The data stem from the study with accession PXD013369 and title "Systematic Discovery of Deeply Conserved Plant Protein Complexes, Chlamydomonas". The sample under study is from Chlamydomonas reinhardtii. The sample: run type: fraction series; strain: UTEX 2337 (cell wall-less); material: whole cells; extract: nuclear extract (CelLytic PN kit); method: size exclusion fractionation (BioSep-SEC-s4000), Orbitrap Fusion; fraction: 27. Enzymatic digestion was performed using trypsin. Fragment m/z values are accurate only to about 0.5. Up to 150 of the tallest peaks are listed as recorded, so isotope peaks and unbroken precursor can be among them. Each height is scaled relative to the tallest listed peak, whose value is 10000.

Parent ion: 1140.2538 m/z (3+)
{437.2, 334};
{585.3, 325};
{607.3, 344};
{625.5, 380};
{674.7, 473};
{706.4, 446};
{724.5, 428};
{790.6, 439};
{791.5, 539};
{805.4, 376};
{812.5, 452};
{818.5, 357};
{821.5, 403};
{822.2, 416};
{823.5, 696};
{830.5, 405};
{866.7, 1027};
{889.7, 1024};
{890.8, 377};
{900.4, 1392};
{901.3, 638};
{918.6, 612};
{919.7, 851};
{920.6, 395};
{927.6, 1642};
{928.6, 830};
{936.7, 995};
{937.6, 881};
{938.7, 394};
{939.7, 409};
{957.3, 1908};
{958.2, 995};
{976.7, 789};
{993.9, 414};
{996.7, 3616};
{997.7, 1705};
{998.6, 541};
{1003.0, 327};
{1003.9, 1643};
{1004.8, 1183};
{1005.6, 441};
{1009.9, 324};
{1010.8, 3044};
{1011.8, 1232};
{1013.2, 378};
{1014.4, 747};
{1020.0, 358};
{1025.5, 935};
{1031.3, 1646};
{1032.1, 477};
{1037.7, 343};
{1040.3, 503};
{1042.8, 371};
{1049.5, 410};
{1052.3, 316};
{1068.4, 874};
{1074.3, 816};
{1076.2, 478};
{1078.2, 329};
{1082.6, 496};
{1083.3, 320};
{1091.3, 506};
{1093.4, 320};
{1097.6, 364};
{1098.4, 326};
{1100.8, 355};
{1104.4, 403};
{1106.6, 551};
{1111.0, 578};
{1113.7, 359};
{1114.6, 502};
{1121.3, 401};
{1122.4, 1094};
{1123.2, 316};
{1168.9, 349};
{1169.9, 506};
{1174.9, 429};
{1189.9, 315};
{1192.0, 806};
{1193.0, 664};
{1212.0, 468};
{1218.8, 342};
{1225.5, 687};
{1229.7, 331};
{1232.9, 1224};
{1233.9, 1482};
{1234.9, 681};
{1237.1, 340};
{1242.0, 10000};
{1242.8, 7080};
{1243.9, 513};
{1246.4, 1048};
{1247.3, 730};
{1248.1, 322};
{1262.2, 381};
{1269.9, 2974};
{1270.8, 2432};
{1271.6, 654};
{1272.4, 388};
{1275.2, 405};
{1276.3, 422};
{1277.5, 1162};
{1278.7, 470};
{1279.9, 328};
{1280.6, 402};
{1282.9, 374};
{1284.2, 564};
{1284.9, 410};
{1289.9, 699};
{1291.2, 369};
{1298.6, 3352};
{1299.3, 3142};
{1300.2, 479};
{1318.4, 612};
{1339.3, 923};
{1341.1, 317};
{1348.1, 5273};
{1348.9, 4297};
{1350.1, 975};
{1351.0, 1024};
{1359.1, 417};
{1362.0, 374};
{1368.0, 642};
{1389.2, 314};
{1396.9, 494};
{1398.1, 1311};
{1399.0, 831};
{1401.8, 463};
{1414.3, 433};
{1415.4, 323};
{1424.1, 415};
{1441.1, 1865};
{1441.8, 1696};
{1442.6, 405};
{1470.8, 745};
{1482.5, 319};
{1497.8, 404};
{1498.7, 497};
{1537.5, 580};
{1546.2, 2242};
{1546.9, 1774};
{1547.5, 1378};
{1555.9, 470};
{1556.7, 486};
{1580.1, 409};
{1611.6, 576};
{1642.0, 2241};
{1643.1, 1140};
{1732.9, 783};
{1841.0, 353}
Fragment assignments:
607.3: b6-H2O
724.5: b7
805.4: b8-H2O
823.5: b8
918.6: b9-H2O
936.7: b9
957.3: y17++
1025.5: y9-H2O or y28-H2O+++
1031.3: y28+++
1074.3: y29+++ or b20-NH3++
1122.4: b21-H2O++ or b21-NH3++
1242.0: y22++
1246.4: b23++
1298.6: y23++
1339.3: y24-H2O++
1348.1: y24++
1398.1: y25++
1441.1: y26++
1497.8: y27++
1546.2: y28++
Candidate sequences:
#1 TPEPLSVVLPTEEIPC[Carbamidomethyl]SGTRPDDN[Deamidated]KPTVQIK	very low
#2 TPEPLSVVLPTEEIPC[Carbamidomethyl]SGTRPDDNKPTVQ[Deamidated]IK	very low
The doubt is over which residue is modified.